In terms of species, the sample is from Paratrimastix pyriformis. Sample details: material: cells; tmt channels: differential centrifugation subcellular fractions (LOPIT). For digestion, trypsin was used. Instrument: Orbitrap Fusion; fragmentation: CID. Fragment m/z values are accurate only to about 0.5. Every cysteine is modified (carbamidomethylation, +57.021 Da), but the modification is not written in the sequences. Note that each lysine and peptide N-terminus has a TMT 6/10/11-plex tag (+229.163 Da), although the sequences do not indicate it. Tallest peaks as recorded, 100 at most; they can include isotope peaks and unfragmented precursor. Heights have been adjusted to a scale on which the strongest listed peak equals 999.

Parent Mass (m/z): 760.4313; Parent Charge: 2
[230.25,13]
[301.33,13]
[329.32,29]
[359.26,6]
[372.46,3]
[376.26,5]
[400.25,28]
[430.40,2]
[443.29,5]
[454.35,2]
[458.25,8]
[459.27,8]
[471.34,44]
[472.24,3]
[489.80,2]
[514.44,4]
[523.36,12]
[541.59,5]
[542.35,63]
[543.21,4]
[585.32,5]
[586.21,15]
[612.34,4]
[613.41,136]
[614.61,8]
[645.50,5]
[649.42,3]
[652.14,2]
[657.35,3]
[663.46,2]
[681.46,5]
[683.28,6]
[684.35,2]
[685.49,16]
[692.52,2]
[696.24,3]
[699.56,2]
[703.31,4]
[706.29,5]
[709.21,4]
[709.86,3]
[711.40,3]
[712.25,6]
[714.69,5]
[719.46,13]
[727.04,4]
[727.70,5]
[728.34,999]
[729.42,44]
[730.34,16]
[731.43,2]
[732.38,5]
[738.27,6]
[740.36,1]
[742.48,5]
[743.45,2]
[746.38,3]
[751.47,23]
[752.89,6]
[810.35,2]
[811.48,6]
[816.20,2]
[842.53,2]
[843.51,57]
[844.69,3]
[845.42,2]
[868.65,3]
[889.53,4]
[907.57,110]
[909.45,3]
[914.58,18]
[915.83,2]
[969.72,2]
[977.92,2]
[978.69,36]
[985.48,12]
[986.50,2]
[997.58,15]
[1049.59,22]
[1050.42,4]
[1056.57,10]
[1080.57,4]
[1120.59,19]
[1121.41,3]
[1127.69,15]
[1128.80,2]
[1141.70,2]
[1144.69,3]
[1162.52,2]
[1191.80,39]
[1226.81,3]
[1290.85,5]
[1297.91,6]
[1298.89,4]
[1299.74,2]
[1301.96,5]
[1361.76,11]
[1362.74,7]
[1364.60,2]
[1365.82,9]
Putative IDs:
1) VAAAAPTGEM[Oxidation]K 99%
Modifications: oxidation on M10
Calculated monoisotopic mass: 1518.8482 Da
Matched intensity: 26%
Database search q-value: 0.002
Protein match: NAD(P) transhydrogenase, mitochondrial (PAPYR_8461, B0F474)
Position in protein: 317-327
Measured neutral mass: 1518.848 Da
Peptide ends: one end was not made by the enzyme
Order not shown by the fragments: P6-K11
Assigned peaks:
b1+ 329.32
b2+ 400.25
b3+ 471.34
b3+ 13C 472.24
b4+ 542.35
b4+ 13C 543.21
b5+ 613.41
b5+ 13C 614.61
p-H2O++ 751.47
y6+ 907.57
y7+ 978.69
y8+ 1049.59
y8+ 13C 1050.42
y10+ 1191.80